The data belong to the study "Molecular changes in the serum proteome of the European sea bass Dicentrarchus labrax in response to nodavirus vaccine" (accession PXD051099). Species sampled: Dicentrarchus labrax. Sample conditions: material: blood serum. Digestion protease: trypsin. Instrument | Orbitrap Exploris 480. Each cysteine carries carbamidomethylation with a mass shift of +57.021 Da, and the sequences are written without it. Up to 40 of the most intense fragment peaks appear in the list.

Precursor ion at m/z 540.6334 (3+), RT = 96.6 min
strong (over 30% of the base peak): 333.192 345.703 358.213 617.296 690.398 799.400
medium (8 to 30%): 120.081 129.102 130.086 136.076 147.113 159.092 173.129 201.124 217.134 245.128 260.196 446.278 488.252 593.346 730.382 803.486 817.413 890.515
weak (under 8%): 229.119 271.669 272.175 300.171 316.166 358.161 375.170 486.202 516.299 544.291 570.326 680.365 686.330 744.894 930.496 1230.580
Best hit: KMDIEISLPFLWK [99%]
Modifications: none
Elemental formula: C78H122N16O19S
Calculated mass: 1618.8793 Da
Precursor error: -0.6 ppm
Bond coverage: 10 of 12
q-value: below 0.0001
Protein match: Apolipoprotein Ba (apoba, A0A8C4DSJ0)
Position in protein: 4389-4401
Order not fixed by the main ion series: K1-D3
Fragment assignments: 120.081 (Imm-F), 129.102 (y1-H2O+), 130.086 (y1-NH3+), 147.113 (y1+), 159.092 (Imm-W), 173.129 (int(IS-CO)), 201.124 (int(IS)), 217.134 (int(PF-CO)), 229.119 (int(DI)), 245.128 (int(PF)), 272.175 (int(LW-CO)), 300.171 (int(LW)), 316.166 (y2-NH3+), 333.192 (y2+), 345.703 (y5++), 358.161 (int(DIE)), 358.213 (int(LPF)), 375.170 (b3+), 446.278 (y3+), 488.252 (b4+), 544.291 (int(PFLW)), 593.346 (y4+), 617.296 (b5+), 690.398 (y5+), 730.382 (b6+), 799.400 (b7-H2O+), 803.486 (y6+), 817.413 (b7+), 890.515 (y7+), 930.496 (b8+)